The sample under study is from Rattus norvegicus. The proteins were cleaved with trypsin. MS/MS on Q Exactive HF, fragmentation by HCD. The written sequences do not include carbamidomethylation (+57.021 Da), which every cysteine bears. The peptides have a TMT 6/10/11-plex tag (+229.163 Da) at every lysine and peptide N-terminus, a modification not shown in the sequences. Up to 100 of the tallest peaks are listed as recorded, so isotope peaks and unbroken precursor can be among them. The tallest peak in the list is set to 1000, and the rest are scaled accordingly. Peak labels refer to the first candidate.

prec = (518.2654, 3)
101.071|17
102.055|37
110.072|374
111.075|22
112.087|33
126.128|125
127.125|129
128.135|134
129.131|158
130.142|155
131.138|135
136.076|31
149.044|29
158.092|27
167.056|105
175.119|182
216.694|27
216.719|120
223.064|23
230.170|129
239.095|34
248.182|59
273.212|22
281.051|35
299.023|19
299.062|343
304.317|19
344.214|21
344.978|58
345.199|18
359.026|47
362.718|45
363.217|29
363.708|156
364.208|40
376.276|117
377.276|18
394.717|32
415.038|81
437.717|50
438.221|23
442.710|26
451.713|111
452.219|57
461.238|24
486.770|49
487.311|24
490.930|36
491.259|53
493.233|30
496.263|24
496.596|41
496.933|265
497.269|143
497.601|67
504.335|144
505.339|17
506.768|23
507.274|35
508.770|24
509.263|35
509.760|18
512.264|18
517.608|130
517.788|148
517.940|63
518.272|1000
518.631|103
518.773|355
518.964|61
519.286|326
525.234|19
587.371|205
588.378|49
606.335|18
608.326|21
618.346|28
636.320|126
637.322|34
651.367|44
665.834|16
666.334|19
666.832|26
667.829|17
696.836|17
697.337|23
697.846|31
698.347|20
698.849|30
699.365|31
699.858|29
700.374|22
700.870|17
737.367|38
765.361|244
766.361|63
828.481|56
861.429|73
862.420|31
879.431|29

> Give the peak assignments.
* 101.071 = imm Q
* 102.055 = imm E
* 110.072 = imm H
* 111.075 = imm H isotope
* 126.128 = reporter ion
* 127.125 = reporter ion
* 128.135 = reporter ion
* 129.131 = reporter ion
* 130.142 = reporter ion
* 131.138 = reporter ion
* 136.076 = imm Y
* 230.170 = tag ion
* 344.214 = b1
* 362.718 = y4-CH4SO²⁺
* 363.217 = y4-CH4SO²⁺ isotope
* 376.276 = y1
* 377.276 = y1 isotope
* 394.717 = y4²⁺
* 442.710 = b5-H2O²⁺
* 451.713 = b5²⁺
* 452.219 = b5²⁺ isotope
* 487.311 = y2-NH3
* 496.933 = precursor-CH4SO³⁺
* 497.269 = precursor-CH4SO³⁺ isotope
* 497.601 = precursor-CH4SO³⁺ 2nd isotope
* 504.335 = y2
* 505.339 = y2 isotope
* 507.274 = b2
* 512.264 = precursor-H2O³⁺
* 525.234 = b6²⁺
* 587.371 = y3-CH4SO
* 588.378 = y3-CH4SO isotope
* 608.326 = a3
* 636.320 = b3
* 637.322 = b3 isotope
* 651.367 = y3
* 737.367 = a4
* 765.361 = b4
* 766.361 = b4 isotope

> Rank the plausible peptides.
NYEEHM[Oxidation]QK
ID confidence: 99%
Close rivals: -

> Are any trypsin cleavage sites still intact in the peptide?
Count: 0.